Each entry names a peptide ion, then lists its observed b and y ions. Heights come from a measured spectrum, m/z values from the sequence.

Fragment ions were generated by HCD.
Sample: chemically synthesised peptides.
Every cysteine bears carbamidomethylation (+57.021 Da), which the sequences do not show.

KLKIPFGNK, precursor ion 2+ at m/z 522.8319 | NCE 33
147.113 21 y1
242.186 20 b2
261.156 6 y2
318.177 13 y3
370.281 7 b3
402.242 2 y7(2+)
458.784 2 y8(2+)
465.246 7 y4
483.365 11 b4
562.298 100 y5
580.418 2 b5
675.382 27 y6
727.487 1 b6
784.508 2 b7
803.477 34 y7
898.551 5 b8
916.561 22 y8

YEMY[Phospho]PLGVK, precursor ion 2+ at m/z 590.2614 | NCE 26
147.113 9 y1
246.181 2 y2
293.113 54 b2
303.203 8 y3
424.154 4 b3
444.208 30 y7(2+)
508.730 6 y8(2+)
513.340 29 y5
667.183 7 b4
756.369 22 y6
877.320 2 b6
887.410 100 y7
1016.452 10 y8
1033.410 2 b8

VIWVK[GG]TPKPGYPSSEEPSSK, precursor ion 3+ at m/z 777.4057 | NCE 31
147.113 3 y1
213.160 21 b2
234.145 4 y2
321.177 1 y3
399.239 24 b3
418.230 30 y4
474.219 19 y9(2+)
498.307 5 b4
547.272 6 y5
632.788 15 y12(2+)
676.315 3 y6
696.836 8 y13(2+)
740.445 2 b5
745.362 23 y14(2+)
763.347 6 y7
795.886 39 y15(2+)
841.493 2 b6
850.379 8 y8
916.955 86 y16(2+)
947.432 37 y9
966.489 58 y17(2+)
1059.529 100 y18(2+)
1110.495 2 y10
1116.071 7 y19(2+)
1167.516 3 y11
1264.569 26 y12
1489.717 9 y14
1590.765 2 y15

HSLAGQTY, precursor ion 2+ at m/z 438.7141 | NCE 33
182.081 100 y1
205.113 2 b4(2+)
225.098 61 b2
233.624 3 b5(2+)
283.129 42 y2
297.653 1 b6(2+)
338.182 32 b3
409.219 51 b4
466.241 49 b5
594.299 49 b6
652.330 1 y6
695.347 8 b7

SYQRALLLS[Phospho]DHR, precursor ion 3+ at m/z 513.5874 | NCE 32
156.593 3 y2(2+)
175.119 15 y1
214.106 2 y3(2+)
251.103 6 b2
268.135 8 b4(2+)
303.653 12 b5(2+)
312.178 100 y2
360.195 8 b6(2+)
416.737 3 b7(2+)
427.205 7 y3
535.262 10 b4
594.203 9 y4
606.299 36 b5
644.830 3 y10(2+)
707.287 3 y5
719.383 67 b6
726.361 2 y11(2+)
820.371 3 y6
832.468 38 b7

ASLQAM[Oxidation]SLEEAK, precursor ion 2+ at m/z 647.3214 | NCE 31
147.113 45 y1
159.076 19 b2
218.150 27 y2
272.160 8 b3
347.193 12 y3
400.219 15 b4
471.256 9 b5
476.235 24 y4
511.745 8 y9(2+)
568.287 19 y10(2+)
589.319 11 y5
611.803 4 y11(2+)
618.292 7 b6
676.351 42 y6
823.387 49 y7
894.424 100 y8
947.450 7 b9
1022.482 35 y9
1135.566 8 y10

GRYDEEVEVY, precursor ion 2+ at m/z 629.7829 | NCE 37
182.081 38 y1
214.130 3 b2
281.150 9 y2
377.193 1 b3
492.220 21 b4
621.263 19 b5
750.305 83 b6
849.374 38 b7
978.416 100 b8
1077.485 5 b9

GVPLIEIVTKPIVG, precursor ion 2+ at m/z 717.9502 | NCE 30
157.097 8 b2
175.108 32 y2
254.150 30 b3
367.234 40 b4
385.245 77 y4
480.318 42 b5
513.340 48 y5
609.361 26 b6
614.387 62 y6
630.900 6 b12(2+)
639.905 100 y12(2+)
713.456 67 y7
722.445 30 b7
821.513 15 b8
826.540 59 y8
922.561 10 b9
955.582 82 y9
1050.656 6 b10
1068.666 43 y10
1181.750 5 y11
1260.793 12 b12
1278.803 7 y12

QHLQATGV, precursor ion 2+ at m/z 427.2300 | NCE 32
118.086 61 y1
175.108 100 y2
254.137 8 b4(2+)
266.125 35 b2
276.155 12 y3
289.656 2 b5(2+)
347.193 1 y4
379.209 57 b3
507.267 27 b4
578.305 19 b5
679.352 7 b6
736.374 8 b7

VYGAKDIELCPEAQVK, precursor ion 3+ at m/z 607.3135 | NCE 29
147.113 3 y1
246.181 3 y2
263.139 11 b2
320.160 2 b3
336.190 30 y6(2+)
374.240 3 y3
391.198 2 b4
416.205 10 y7(2+)
438.727 3 b8(2+)
445.277 12 y4
495.269 3 b9(2+)
519.293 2 b5
574.320 6 y5
634.320 3 b6
671.372 100 y6
715.371 3 y12(2+)
747.404 12 b7
750.890 1 y13(2+)
779.401 34 y14(2+)
831.403 16 y7
860.932 10 y15(2+)
876.446 24 b8
944.487 6 y8
989.530 17 b9
1073.530 3 y9
1149.561 2 b10
1186.614 2 y10
1301.641 2 y11

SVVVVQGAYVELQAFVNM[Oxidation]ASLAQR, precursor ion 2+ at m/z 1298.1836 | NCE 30
175.119 19 y1
187.108 26 b2
286.176 100 b3
303.178 9 y2
374.215 40 y3
385.245 79 b4
484.313 23 b5
487.299 19 y4
574.331 26 y5
612.372 7 b6
645.368 22 y6
669.393 9 b7
740.430 10 b8
903.493 19 b9
906.446 45 y8
1002.562 8 b10
1005.515 26 y9
1152.583 38 y10
1223.620 31 y11
1351.679 24 y12
1464.763 20 y13
1593.805 16 y14
1692.874 17 y15

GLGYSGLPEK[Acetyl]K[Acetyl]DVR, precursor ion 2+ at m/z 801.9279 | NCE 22
175.119 3 y1
228.134 2 b3
274.187 3 y2
389.214 4 y3
391.198 4 b4
478.230 5 b5
535.251 4 b6
559.320 4 y4
606.833 4 y10(2+)
648.335 23 b7
688.364 4 y11(2+)
716.875 8 y12(2+)
729.425 3 y5
858.468 2 y6
874.430 1 b9
955.521 100 y7
1044.536 2 b10
1068.605 6 y8
1125.626 16 y9
1212.658 17 y10
1214.642 2 b11
1329.668 2 b12
1432.743 1 y12

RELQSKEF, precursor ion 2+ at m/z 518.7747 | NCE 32
166.086 14 y1
286.151 3 b2
295.129 5 y2
371.714 4 b6(2+)
399.235 11 b3
423.224 5 y3
436.235 100 b7(2+)
510.256 16 y4
527.294 52 b4
614.326 58 b5
742.421 64 b6
871.463 7 b7

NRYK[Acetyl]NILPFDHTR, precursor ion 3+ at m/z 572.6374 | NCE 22
359.685 10 b5(2+)
386.690 36 y6(2+)
413.226 2 y3
416.227 37 b6(2+)
443.233 5 y7(2+)
472.769 19 b7(2+)
521.296 1 b8(2+)
528.253 2 y4
604.320 2 b4
675.321 4 y5
718.363 15 b5
772.374 100 y6
831.447 38 b6
885.458 6 y7
944.531 16 b7